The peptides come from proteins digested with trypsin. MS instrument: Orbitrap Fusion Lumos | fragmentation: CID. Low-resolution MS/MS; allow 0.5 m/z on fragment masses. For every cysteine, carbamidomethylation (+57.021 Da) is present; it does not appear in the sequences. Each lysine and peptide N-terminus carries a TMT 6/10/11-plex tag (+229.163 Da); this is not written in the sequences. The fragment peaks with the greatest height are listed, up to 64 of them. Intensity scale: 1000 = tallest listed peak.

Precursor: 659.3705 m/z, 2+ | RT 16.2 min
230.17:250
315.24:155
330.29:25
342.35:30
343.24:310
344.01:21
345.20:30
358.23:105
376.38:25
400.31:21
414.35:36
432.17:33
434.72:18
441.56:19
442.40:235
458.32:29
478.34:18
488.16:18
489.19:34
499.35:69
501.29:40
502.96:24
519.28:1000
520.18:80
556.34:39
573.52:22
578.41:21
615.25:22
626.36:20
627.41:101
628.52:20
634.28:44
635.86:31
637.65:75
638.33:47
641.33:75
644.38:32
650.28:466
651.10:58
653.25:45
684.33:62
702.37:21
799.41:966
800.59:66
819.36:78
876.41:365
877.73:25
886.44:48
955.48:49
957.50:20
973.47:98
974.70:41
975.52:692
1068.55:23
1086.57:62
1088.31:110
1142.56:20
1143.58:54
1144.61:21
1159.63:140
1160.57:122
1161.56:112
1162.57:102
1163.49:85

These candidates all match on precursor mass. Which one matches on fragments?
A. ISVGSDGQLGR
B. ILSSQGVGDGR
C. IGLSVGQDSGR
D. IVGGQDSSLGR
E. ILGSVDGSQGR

Pick D, IVGGQDSSLGR.

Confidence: confident, 99%
Annotation: [(345.20, "y3+"), (432.17, "y4+"), (519.28, "y5+"), (634.28, "y6+"), (819.36, "y8+"), (876.41, "y9+"), (975.52, "y10+"), (343.24, "b1+"), (442.40, "b2+"), (499.35, "b3+"), (556.34, "b4+"), (684.33, "b5+"), (799.41, "b6+"), (886.44, "b7+"), (973.47, "b8+"), (1086.57, "b9+"), (1143.58, "b10+"), (501.29, "y5-H2O+"), (957.50, "y10-H2O+"), (955.48, "b8-H2O+"), (1068.55, "b9-H2O+"), (315.24, "a1+"), (414.35, "a2+"), (650.28, "parent-H2O++"), (520.18, "y5+ iso1"), (800.59, "b6+ iso1"), (1144.61, "b10+ iso1")]